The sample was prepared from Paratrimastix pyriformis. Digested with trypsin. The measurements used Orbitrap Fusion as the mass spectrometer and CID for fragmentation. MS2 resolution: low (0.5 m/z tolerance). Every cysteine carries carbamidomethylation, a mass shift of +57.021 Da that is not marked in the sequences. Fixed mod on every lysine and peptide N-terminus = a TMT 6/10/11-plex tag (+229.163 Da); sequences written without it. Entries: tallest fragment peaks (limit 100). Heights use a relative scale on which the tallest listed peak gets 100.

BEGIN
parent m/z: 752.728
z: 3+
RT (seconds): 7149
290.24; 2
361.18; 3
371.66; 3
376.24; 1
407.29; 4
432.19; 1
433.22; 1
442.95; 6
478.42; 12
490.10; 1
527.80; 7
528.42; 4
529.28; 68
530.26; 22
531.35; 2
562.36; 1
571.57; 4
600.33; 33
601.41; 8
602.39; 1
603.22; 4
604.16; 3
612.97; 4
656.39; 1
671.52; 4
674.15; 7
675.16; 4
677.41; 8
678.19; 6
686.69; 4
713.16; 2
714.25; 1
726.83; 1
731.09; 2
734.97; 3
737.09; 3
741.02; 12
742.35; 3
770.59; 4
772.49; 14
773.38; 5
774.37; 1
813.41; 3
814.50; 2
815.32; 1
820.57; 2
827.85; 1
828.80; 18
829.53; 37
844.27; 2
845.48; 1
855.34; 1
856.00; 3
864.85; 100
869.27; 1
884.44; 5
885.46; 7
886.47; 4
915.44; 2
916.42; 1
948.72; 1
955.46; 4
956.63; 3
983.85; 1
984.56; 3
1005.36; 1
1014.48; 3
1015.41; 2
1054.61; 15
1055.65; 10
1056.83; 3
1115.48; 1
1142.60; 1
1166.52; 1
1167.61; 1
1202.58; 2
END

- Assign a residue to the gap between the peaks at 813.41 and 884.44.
  Taking the difference yields 71.03, in agreement with alanine (A), residue mass 71.04.

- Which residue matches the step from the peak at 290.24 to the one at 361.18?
  The spacing of 70.94 matches alanine (A), whose residue mass is 71.04.

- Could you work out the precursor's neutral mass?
  It is 2255.162 Da, since (m/z − 1.00728) × 3 gives that value.

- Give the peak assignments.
  290.24 (y2), 361.18 (y3), 478.42 (b9++), 529.28 (y5), 530.26 (y5 isotope), 600.33 (y6 or b4), 612.97 (b12-H2O++), 671.52 (b5), 677.41 (b13-H2O++), 734.97 (b14-H2O++), 742.35 (b6), 772.49 (b15++), 813.41 (b7), 814.50 (b7 isotope), 828.80 (y18++ or b16++), 864.85 (b17++), 884.44 (b8), 955.46 (b9), 1014.48 (y10), 1015.41 (y10 isotope), 1054.61 (b10), 1055.65 (b10 isotope), 1202.58 (y12)

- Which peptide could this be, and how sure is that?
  {"DAALAAAAAVSTEDGLAPAADR": "99%"}

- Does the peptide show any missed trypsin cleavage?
  Count: 0.

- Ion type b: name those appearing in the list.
  b5, b6, b7, b8, b9, b10, b15 and b17.

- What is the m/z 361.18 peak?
  The signal at m/z 361.18 is annotated y3: the last 3 residues (ADR), charge 1+.